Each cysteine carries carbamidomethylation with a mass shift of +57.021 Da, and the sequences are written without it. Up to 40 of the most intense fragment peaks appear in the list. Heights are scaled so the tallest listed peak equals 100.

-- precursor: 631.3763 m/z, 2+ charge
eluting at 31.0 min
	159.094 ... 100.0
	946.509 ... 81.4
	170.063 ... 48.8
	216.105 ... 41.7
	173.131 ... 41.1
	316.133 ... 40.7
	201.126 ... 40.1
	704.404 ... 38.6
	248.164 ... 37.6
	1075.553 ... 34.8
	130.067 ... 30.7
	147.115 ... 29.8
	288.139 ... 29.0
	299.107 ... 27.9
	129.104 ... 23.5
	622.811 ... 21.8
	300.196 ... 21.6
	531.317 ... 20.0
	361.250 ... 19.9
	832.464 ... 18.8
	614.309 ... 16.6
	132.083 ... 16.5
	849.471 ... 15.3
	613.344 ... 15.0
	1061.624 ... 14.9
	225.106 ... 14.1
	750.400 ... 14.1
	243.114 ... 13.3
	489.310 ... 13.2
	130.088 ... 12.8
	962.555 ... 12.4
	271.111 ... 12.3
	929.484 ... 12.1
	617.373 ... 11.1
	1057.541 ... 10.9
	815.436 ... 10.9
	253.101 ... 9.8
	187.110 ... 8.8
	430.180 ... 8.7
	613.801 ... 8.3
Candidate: TVVIVHHDLTK (99%)
Chemical formula: C57H96N16O16; Error: +15.1 ppm; Matched intensity: 32%; Bonds covered: 8 of 10; Neutral mass: 1260.738 Da
Ion assignments:
	159.094 ... 100.0 [?]
	946.509 ... 81.4 [?]
	170.063 ... 48.8 [?]
	216.105 ... 41.7 [?]
	173.131 ... 41.1 [a2]
	316.133 ... 40.7 [?]
	201.126 ... 40.1 [b2]
	704.404 ... 38.6 [?]
	248.164 ... 37.6 [y2]
	1075.553 ... 34.8 [?]
	130.067 ... 30.7 [?]
	147.115 ... 29.8 [y1]
	288.139 ... 29.0 [?]
	299.107 ... 27.9 [?]
	129.104 ... 23.5 [y1-H2O]
	622.811 ... 21.8 [?]
	300.196 ... 21.6 [b3]
	531.317 ... 20.0 [y9 2+]
	361.250 ... 19.9 [y3]
	832.464 ... 18.8 [?]
	614.309 ... 16.6 [?]
	132.083 ... 16.5 [?]
	849.471 ... 15.3 [y7]
	613.344 ... 15.0 [y5]
	1061.624 ... 14.9 [y9]
	225.106 ... 14.1 [?]
	750.400 ... 14.1 [y6]
	243.114 ... 13.3 [?]
	489.310 ... 13.2 [?]
	130.088 ... 12.8 [y1-NH3]
	962.555 ... 12.4 [y8]
	271.111 ... 12.3 [?]
	929.484 ... 12.1 [?]
	617.373 ... 11.1 [?]
	1057.541 ... 10.9 [?]
	815.436 ... 10.9 [?]
	253.101 ... 9.8 [?]
	187.110 ... 8.8 [?]
	430.180 ... 8.7 [?]
	613.801 ... 8.3 [?]
Another precursor seems to contribute: WENQSQQLTK (2+, m/z 631.32): 316.133 b2, 430.180 b3, 489.310 y4, 617.373 y5, 704.404 y6, 832.464 y7, 946.509 y8, 1075.553 y9

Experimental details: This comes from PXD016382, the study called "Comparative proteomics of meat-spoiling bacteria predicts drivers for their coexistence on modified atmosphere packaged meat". Five meat-spoiling bacteria (Brochothrix thermosphacta and four lactic acid bacteria of the genera Carnobacterium and Leuconostoc) were grown in a meat simulation medium under constant aeration with air, 100% N2, 30% CO2/70% O2 or 30% CO2/70% N2. The study asks how oxygen and carbon dioxide reshape each species' proteome, using label-free quantitative proteomics of exponential-phase cells from triplicate cultures. For digestion, trypsin was used. For these measurements the instrument was Q Exactive HF-X and fragmentation was done by HCD.